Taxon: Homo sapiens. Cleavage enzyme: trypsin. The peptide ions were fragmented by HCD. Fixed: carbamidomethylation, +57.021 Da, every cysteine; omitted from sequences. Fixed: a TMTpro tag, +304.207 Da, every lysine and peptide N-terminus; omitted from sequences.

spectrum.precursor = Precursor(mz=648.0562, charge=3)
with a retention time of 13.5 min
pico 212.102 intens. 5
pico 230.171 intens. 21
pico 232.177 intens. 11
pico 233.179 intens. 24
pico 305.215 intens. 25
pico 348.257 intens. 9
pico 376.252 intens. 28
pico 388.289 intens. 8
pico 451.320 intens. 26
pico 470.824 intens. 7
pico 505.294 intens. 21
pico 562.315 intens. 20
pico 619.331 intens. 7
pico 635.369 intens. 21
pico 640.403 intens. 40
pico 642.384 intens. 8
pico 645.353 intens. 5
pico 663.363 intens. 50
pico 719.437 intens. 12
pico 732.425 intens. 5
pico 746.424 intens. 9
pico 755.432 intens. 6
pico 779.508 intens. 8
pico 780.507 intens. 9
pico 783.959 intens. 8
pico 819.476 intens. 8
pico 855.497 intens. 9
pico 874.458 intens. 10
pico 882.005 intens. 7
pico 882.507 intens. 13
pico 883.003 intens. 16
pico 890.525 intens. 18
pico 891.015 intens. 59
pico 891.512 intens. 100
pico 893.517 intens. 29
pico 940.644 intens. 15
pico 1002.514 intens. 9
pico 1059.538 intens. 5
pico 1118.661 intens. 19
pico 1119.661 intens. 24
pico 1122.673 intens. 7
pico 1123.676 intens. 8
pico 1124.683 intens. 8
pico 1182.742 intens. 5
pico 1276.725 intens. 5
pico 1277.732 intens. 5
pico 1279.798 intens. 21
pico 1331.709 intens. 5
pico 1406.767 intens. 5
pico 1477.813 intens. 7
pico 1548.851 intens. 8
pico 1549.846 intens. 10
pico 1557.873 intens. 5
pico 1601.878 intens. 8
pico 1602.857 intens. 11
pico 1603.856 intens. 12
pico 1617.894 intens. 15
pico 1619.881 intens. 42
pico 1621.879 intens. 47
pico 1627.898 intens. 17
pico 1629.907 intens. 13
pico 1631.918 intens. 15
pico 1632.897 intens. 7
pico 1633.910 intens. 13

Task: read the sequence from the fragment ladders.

Precursor record: m/z 648.0562 | charge 3+ | neutral mass 1941.147 Da.

y series (read from the C-terminus; start 19.018, water plus a proton):
y1 451.320: +432.302 = K(+304.21)
y3 940.644: +489.324 = a mass that would fit G + K(+304.21)
y5 1182.742: +242.098 = a mass that would fit N + Q
y6 1279.798: +97.056 = P
From the final y ion to the whole peptide (MH+): 662.36 = an unassigned stretch

With a proton (1.007) as the starting point, the b ladder from the N-terminus reads:
b1 376.252: +375.245 = A with the terminal +304.21
b2 505.294: +129.042 = E
b3 562.315: +57.021 = G
b4 663.363: +101.048 = T
b6 874.458: +211.095 = a mass that would fit N + P
b7 1002.514: +128.056 = Q
b8 1059.538: +57.024 = G
Subtract the last b ion from the whole peptide (MH+, less water): 864.61 = perhaps K(+304.21) + K(+304.21)

Across the two ladders, b 874.458 to the complement of y 1182.742: 114.04 = N
Across the two ladders, b 1059.538 to the complement of y 451.320: 432.30 = K(+304.21)

Sequence matched: AEGTPNQGKK (theoretical mass 1941.147 Da).

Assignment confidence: near certain, 99%
Fragment annotation: y1 = 451.320 | y3 = 940.644 | y3^2 = 470.824 | y5 = 1182.742 | y6 = 1279.798 | y6^2 = 640.403 | y8^2 = 719.437 | y9^2 = 783.959 | b1 = 376.252 | b2 = 505.294 | b3 = 562.315 | b4 = 663.363 | b6 = 874.458 | b7 = 1002.514 | b8 = 1059.538 | b9^2 = 746.424 | b4-H2O = 645.353 | a1 = 348.257 | a4 = 635.369 | precursor-NH3^3 = 642.384 | whole tag = 305.215